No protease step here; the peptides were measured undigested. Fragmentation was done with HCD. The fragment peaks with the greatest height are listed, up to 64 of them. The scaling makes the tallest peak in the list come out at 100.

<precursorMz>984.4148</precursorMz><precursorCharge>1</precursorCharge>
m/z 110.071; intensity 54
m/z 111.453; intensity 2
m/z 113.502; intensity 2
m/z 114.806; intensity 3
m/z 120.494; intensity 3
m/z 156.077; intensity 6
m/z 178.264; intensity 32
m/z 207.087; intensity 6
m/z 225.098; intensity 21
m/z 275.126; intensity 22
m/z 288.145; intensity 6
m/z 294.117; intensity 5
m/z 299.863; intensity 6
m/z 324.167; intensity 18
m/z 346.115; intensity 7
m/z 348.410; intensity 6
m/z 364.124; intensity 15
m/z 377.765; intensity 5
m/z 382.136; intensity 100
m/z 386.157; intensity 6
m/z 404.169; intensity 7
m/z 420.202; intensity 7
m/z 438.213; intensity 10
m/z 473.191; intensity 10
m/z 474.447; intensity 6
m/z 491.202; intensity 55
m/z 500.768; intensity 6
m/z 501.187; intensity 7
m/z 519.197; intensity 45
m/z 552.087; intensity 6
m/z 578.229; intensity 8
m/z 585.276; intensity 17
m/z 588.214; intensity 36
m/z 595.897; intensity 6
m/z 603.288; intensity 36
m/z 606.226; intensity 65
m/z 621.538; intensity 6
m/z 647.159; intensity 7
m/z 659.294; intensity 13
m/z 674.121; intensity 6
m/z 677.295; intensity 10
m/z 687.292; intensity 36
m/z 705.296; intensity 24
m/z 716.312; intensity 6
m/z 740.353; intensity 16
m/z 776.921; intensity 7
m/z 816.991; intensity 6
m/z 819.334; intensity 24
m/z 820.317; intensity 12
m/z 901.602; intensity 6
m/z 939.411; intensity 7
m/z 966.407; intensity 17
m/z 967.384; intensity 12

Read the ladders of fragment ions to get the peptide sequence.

Precursor: m/z 984.4148; charge: 1+; neutral mass: 983.408 Da.

We read the b series from the N-terminus, starting from a proton (1.007):
b(n) 382.136: +381.129 = a gap, left open
b(n) 519.197: +137.061 = H
b(n) 606.226: +87.029 = S
b(n) 705.296: +99.070 = V
b(n) 819.334: +114.038 = N
What is left from the last b ion to MH+ less water: 147.07 = F

Reading, N- to C-terminus: (381.129 Da)HSVNF (unresolved stretches are given as masses).

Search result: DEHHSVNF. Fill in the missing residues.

Gap 381.129 -> DEH (381.128)
The whole peptide comes to 983.410 Da, against 983.408 measured.

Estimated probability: 99%
Assignments: 110.071 is H immonium, 207.087 is internal-HS-H2O, 225.098 is internal-HS, 275.126 is internal-HH, 324.167 is internal-HSV, 382.136 is b3+, 386.157 is internal-EHH-H2O, 404.169 is internal-EHH, 438.213 is internal-HSVN, 491.202 is a4+, 501.187 is b4-H2O+, 519.197 is b4+, 578.229 is a5+, 585.276 is y5-H2O+, 588.214 is b5-H2O+, 603.288 is y5+, 606.226 is b5+, 687.292 is b6-H2O+, 705.296 is b6+, 740.353 is y6+, 819.334 is b7+, 966.407 is parent-H2O+, 967.384 is parent-NH3+